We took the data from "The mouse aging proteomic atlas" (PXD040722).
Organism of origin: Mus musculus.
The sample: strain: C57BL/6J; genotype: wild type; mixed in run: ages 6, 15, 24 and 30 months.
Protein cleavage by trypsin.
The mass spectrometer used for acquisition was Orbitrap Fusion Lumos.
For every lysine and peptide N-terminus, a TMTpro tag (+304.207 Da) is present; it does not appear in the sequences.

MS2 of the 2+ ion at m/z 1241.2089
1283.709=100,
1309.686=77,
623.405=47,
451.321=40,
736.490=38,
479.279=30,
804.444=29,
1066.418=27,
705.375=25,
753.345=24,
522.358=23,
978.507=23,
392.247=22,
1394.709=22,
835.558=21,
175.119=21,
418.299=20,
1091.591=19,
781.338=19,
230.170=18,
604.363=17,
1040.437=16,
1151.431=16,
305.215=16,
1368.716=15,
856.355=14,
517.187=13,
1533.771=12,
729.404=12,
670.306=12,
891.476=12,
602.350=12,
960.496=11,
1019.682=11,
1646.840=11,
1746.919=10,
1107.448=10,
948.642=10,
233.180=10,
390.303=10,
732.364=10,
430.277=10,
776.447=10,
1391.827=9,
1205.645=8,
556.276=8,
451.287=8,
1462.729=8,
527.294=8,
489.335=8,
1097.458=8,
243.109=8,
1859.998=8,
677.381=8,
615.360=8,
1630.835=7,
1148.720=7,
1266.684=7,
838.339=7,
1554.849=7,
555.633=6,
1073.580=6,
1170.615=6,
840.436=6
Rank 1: SSPEVSSINQEALVLTAK
Certainty: very high, 99%
Elemental formula: C96[13C]14H187N23[15N]4O36
Calculated mass: 2480.3983 Da
Precursor mass error: +2.0 ppm
Bond coverage: 16 of 17
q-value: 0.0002
Protein: Chromatin accessibility complex protein 1 (Chrac1, Q9JKP8)
Protein positions: 30-47
Order not shown by the fragments: P3-E4
Peak assignments: 305.215: cleaved tag; 392.247: b1; 451.287: a2; 451.321: y1; 479.279: b2; 522.358: y2; 623.405: y3; 677.381: a4; 705.375: b4; 736.490: y4; 776.447: a5; 804.444: b5; 835.558: y5; 891.476: b6; 948.642: y6; 960.496: b7-H2O; 978.507: b7; 1019.682: y7; 1073.580: b8-H2O; 1091.591: b8; 1148.720: y8; 1205.645: b9; 1462.729: b11; 1533.771: b12